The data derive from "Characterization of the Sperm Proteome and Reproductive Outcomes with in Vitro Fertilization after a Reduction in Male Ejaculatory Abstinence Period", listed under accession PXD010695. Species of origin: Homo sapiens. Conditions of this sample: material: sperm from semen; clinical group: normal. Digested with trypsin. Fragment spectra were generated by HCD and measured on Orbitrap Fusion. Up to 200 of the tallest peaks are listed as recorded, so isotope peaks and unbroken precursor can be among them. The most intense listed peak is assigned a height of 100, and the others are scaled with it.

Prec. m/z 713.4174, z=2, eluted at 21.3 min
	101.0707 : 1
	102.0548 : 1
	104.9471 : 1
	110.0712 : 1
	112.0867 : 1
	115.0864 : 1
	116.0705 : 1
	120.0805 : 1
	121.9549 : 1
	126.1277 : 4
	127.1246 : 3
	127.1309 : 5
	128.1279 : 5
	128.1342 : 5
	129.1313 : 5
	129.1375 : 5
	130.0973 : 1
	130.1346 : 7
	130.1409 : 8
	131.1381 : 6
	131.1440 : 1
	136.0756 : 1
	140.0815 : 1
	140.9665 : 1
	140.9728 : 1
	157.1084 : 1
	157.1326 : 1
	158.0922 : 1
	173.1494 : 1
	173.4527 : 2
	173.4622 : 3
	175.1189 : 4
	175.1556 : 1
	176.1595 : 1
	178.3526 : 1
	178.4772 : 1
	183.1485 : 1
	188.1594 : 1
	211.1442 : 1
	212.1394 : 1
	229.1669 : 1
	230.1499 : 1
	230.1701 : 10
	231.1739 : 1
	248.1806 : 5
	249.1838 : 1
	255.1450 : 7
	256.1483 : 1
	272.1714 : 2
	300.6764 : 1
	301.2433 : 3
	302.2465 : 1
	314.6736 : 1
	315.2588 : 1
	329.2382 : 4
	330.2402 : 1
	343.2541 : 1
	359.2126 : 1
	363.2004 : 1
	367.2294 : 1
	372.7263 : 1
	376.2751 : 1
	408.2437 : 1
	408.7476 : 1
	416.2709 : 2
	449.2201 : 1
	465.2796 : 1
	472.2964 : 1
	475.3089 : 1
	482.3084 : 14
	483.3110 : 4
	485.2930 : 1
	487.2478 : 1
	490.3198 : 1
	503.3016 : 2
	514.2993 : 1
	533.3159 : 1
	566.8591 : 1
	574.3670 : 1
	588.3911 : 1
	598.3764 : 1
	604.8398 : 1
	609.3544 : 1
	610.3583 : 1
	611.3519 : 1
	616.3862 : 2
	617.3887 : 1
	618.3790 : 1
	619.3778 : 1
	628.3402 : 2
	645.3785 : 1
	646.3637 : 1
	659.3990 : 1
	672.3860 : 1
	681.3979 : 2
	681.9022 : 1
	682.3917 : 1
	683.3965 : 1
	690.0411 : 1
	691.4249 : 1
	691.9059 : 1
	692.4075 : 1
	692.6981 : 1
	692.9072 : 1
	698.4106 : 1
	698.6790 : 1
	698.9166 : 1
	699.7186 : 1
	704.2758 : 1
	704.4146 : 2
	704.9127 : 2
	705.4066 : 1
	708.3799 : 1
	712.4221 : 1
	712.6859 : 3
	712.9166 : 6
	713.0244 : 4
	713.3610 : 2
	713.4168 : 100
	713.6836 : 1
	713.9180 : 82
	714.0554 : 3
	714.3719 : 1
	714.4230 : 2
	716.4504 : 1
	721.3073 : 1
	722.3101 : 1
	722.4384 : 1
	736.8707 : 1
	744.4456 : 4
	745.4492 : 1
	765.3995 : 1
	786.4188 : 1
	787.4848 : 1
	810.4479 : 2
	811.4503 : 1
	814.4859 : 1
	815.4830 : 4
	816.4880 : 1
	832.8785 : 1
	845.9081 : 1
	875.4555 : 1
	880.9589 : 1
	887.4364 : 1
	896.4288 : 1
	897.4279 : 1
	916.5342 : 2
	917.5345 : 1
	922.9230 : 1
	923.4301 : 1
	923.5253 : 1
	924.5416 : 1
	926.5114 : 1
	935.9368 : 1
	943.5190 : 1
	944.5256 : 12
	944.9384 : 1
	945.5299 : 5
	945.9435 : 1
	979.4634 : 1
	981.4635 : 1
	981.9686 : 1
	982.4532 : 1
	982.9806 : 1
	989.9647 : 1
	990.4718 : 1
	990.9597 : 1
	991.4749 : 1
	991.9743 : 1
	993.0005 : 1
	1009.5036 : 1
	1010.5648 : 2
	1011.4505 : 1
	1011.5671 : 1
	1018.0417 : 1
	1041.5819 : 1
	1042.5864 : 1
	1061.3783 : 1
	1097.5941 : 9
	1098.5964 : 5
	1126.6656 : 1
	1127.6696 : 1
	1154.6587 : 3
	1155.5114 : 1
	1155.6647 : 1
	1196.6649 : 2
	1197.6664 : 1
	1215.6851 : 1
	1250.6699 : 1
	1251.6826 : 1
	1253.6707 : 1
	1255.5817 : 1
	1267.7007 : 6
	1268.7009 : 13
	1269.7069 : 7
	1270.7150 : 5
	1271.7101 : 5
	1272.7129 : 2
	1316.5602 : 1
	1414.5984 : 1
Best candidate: [+229.1629]-VSSLQAEPLPR, near certain, 99%
PTMs: a TMT 6/10/11-plex tag on the N-terminus; Share of listed intensity explained: 73%; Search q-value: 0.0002; Protein: Rab3 GTPase-activating protein non-catalytic subunit (RAB3GAP2, Q9H2M9); Position in protein: 914-924; Order not shown by the fragments: none
Peaks accounted for: 175.1189 [y1], 272.1714 [y2], 482.3084 [y4], 611.3519 [y5], 682.3917 [y6], 810.4479 [y7], 923.5253 [y8], 1010.5648 [y9], 1097.5941 [y10], 329.2382 [b1], 416.2709 [b2], 503.3016 [b3], 616.3862 [b4], 744.4456 [b5], 815.4830 [b6], 944.5256 [b7], 1041.5819 [b8], 1154.6587 [b9], 157.1084 [y1-18], 158.0922 [y1-17], 255.1450 [y2-17], 465.2796 [y4-17], 485.2930 [b3-18], 598.3764 [b4-18], 926.5114 [b7-18], 301.2433 [a1], 475.3089 [a3], 588.3911 [a4], 716.4504 [a5], 787.4848 [a6], 916.5342 [a7], 1126.6656 [a9], 704.4146 [p-18^2], 713.4168 [p^2], 183.1485 [PL-28 internal], 211.1442 [PL internal], 101.0707 [immonium Q], 102.0548 [immonium E], 112.0867 [immonium R-17], 230.1701 [intact tag], 126.1277 [tag reporter], 127.1246 [tag reporter], 127.1309 [tag reporter], 128.1279 [tag reporter], 128.1342 [tag reporter], 129.1313 [tag reporter], 129.1375 [tag reporter], 130.1346 [tag reporter], 130.1409 [tag reporter], 131.1381 [tag reporter], 131.1440 [tag reporter], 231.1739 [intact tag iso1], 256.1483 [y2-17 iso1], 302.2465 [a1 iso1], 330.2402 [b1 iso1], 483.3110 [y4 iso1], 617.3887 [b4 iso1], 683.3965 [y6 iso1], 704.9127 [p-18^2 iso1], 713.9180 [p^2 iso1], 714.4230 [p^2 iso2], 745.4492 [b5 iso1], 811.4503 [y7 iso1], 816.4880 [b6 iso1], 917.5345 [a7 iso1], 945.5299 [b7 iso1], 1011.5671 [y9 iso1], 1042.5864 [b8 iso1], 1098.5964 [y10 iso1], 1127.6696 [a9 iso1], 1155.6647 [b9 iso1]